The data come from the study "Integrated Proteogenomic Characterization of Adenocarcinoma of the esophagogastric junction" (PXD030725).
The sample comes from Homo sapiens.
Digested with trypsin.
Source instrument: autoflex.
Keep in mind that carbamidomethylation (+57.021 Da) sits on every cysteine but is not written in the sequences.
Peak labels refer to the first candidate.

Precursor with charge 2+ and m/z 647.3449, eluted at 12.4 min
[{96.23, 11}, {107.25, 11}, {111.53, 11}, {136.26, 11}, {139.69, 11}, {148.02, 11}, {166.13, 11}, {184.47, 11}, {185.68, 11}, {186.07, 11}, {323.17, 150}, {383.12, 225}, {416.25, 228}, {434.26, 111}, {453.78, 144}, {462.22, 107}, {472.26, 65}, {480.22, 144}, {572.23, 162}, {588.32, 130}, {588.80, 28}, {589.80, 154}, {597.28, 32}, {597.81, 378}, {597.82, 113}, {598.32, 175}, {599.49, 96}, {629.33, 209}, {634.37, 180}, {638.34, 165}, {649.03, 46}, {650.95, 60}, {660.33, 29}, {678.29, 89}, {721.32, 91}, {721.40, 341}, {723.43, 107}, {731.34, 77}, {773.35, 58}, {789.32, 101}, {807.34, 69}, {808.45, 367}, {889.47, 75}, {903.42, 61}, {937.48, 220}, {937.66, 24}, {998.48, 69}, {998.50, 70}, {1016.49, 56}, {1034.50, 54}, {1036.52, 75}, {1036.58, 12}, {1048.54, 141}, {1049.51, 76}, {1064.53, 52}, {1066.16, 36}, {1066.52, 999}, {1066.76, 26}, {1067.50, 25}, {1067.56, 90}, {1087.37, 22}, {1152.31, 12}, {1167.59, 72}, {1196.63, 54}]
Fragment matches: 434.26 (y4) | 634.37 (y6 +SI) | 721.40 (y7 +S) | 808.45 (y8 +S) | 937.48 (y9 +E) | 1066.52 (y10 +E) | 597.82 (y11(2+) +K) | 660.33 (b6) | 1034.50 (b10) | 416.25 (y4-H2O) | 1048.54 (y10-H2O) | 1049.51 (y10-NH3) | 588.80 (y11-H2O(2+)) | 1016.49 (b10-H2O) | 638.34 (prec-H2O(2+))
Top candidate: VKEESSSISSLK - 0.99
Modified residues: none
Formula: C54H96N14O22
Calculated mass: 1292.6824 Da
Error: -5.5 ppm
Share of listed intensity explained: 45%
From protein: TATA element modulatory factor (TMF1, P82094)
Species: Homo sapiens
Observed mass: 1292.675 Da